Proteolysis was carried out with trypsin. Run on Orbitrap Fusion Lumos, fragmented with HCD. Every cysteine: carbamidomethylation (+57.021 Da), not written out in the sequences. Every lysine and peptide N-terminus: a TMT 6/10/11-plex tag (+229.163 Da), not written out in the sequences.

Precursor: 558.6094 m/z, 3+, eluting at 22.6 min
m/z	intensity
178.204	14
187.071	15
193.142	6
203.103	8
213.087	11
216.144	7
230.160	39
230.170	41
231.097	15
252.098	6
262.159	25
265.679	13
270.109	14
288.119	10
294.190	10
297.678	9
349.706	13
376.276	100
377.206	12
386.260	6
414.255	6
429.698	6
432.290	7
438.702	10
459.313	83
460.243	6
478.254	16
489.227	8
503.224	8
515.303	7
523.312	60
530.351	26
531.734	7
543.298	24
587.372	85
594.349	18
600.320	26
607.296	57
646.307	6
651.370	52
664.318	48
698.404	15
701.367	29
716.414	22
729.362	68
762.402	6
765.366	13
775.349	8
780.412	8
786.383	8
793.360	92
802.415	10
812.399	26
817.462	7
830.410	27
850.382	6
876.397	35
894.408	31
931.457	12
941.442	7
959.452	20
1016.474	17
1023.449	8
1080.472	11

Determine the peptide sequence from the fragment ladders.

Neutral precursor mass: 1672.806 Da, from m/z 558.6094 at charge 3+.

y series, C-terminal end first, starting from the mass of water plus a proton (19.018):
y1 376.276: +357.258 = K(+229.16)
y2 523.312: +147.036 = M(+15.99)
y3 594.349: +71.037 = A
y4 651.370: +57.021 = G
y5 780.412: +129.042 = E
Last y ion to whole peptide (MH+): 893.40 = a stretch that the mass alone does not identify

In the b series, reading runs from the N-terminus and begins at a proton (1.007):
b1 377.206: +376.199 = M(+15.99) with the terminal +229.16
b2 478.254: +101.048 = T
b3 607.296: +129.042 = E
b4 664.318: +57.022 = G
b5 793.360: +129.042 = E
b6 894.408: +101.048 = T
b7 1023.449: +129.041 = E
b8 1080.472: +57.023 = G
How far from the last b ion to MH+ minus water? 575.33 = a stretch that the mass alone does not identify

The match is the peptide M(ox)TEGETEGAM(ox)K. Its calculated mass is 1672.805 Da.

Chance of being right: 0.99
Peak identities: 187.071 int. EG | 203.103 int. TE-CO | 213.087 int. TE-H2O | 230.160 y2-CH4SO++ | 230.170 cleaved tag | 231.097 int. TE | 262.159 y2++ | 265.679 y3-CH4SO++ | 270.109 int. TEG-H2O | 288.119 int. TEG | 297.678 y3++ | 376.276 y1 | 377.206 b1 | 414.255 b2-CH4SO | 459.313 y2-CH4SO | 460.243 b2-H2O | 478.254 b2 | 523.312 y2 | 530.351 y3-CH4SO | 543.298 b3-CH4SO | 587.372 y4-CH4SO | 594.349 y3 | 600.320 b4-CH4SO | 607.296 b3 | 646.307 b4-H2O | 651.370 y4 | 664.318 b4 | 716.414 y5-CH4SO | 729.362 b5-CH4SO | 762.402 y5-H2O | 765.366 a5 | 775.349 b5-H2O | 780.412 y5 | 793.360 b5 | 817.462 y6-CH4SO | 830.410 b6-CH4SO | 876.397 b6-H2O | 894.408 b6 | 959.452 b7-CH4SO | 1016.474 b8-CH4SO | 1023.449 b7 | 1080.472 b8